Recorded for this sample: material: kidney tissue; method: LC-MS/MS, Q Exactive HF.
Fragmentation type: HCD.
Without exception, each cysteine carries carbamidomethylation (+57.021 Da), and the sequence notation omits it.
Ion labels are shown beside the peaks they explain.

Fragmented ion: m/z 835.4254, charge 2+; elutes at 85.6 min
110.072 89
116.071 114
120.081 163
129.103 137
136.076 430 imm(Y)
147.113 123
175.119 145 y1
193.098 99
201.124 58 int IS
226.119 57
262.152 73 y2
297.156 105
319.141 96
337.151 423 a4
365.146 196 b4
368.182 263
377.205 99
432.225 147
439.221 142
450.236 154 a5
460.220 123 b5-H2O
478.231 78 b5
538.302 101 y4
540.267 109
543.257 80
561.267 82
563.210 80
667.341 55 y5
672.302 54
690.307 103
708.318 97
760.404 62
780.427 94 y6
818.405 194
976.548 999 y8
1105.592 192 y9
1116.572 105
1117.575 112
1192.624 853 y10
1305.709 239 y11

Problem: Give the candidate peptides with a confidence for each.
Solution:
* GSGYISEPVLEYLSR - 0.99

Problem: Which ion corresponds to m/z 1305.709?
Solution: The peak at m/z 1305.709 belongs to y11, i.e. the last 11 residues (ISEPVLEYLSR), charge 1+.

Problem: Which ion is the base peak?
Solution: The ion y8 gives the peak at m/z 976.548; it corresponds to the last 8 residues (PVLEYLSR), charge 1+.

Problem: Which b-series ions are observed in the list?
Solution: b4 and b5.

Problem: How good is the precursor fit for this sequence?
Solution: The computed m/z is 835.4252; the error is therefore +0.2 ppm.